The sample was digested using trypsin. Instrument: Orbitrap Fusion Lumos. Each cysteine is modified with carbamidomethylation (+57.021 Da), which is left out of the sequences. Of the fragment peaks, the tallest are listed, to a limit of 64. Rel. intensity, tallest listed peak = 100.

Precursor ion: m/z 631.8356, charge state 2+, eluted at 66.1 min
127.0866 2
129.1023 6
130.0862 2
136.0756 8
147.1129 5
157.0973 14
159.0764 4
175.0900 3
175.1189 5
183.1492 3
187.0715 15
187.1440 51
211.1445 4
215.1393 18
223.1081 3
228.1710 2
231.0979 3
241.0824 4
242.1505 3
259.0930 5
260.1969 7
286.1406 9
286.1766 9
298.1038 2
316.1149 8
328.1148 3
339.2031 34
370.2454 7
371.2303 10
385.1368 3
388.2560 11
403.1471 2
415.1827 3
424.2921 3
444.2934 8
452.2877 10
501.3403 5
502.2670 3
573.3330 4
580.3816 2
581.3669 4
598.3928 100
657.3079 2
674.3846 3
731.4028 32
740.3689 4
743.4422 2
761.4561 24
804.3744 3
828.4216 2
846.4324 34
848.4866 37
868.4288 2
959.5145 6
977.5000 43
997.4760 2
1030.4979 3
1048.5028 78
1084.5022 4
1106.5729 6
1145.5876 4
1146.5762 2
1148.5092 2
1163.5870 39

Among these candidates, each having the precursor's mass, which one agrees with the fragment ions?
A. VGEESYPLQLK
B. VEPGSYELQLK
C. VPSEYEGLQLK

A = VGEESYPLQLK.

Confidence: almost certain
Fragment matches:
147.1129,y1+
260.1969,y2+
388.2560,y3+
501.3403,y4+
598.3928,y5+
761.4561,y6+
848.4866,y7+
1106.5729,y9+
1163.5870,y10+
157.0973,b2+
286.1406,b3+
415.1827,b4+
130.0862,y1-NH3+
370.2454,y3-H2O+
371.2303,y3-NH3+
581.3669,y5-NH3+
959.5145,y8-H2O+
1145.5876,y10-H2O+
1146.5762,y10-NH3+
129.1023,a2+
159.0764,internal-GE-CO
183.1492,internal-PL-CO
187.0715,internal-GE
211.1445,internal-PL
231.0979,internal-EE-CO
241.0824,internal-EE-H2O
242.1505,internal-LQ
259.0930,internal-EE
298.1038,internal-GEE-H2O
316.1149,internal-GEE
339.2031,internal-PLQ
403.1471,internal-GEES
452.2877,internal-PLQL
502.2670,internal-YPLQ
136.0756,imm Y